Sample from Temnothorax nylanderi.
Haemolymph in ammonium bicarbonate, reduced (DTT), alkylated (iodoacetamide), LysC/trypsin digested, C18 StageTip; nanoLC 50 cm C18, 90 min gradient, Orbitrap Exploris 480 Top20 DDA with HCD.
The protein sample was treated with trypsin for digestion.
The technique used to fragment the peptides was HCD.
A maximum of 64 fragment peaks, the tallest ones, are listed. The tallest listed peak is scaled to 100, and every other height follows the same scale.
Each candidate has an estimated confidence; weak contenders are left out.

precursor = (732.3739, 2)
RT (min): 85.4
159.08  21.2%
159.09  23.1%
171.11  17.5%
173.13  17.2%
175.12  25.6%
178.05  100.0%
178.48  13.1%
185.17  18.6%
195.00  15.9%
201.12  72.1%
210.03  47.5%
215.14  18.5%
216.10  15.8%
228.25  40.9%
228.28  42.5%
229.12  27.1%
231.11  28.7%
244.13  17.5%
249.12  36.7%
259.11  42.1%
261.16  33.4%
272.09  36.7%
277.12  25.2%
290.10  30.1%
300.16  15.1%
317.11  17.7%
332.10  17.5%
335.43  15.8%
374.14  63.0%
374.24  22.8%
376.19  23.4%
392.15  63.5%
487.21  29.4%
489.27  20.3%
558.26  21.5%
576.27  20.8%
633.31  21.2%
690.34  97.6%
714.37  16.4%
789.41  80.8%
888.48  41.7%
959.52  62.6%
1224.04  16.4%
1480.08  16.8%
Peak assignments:
171.11: internal AV
201.12: internal DI-CO
229.12: internal DI
244.13: y2-NH3
249.12: a2
259.11: b2-H2O
261.16: y2
277.12: b2
300.16: internal DIA
317.11: internal GGSD
374.14: b3-H2O
374.24: y3
392.15: b3
487.21: b4-H2O
489.27: y4
558.26: b5-H2O
576.27: b5
690.34: y7
789.41: y8
888.48: y9
959.52: y10
Rank 1: EFDIAVVGGSDLNK - very high
Modifications: none
Elemental formula: C64H102N16O23
Explained intensity: 57%
Bonds covered: 9 of 13
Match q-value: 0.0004
Observed mass: 1462.733 Da
Order taken from the database: E1-F2, G8-S10, N13-K14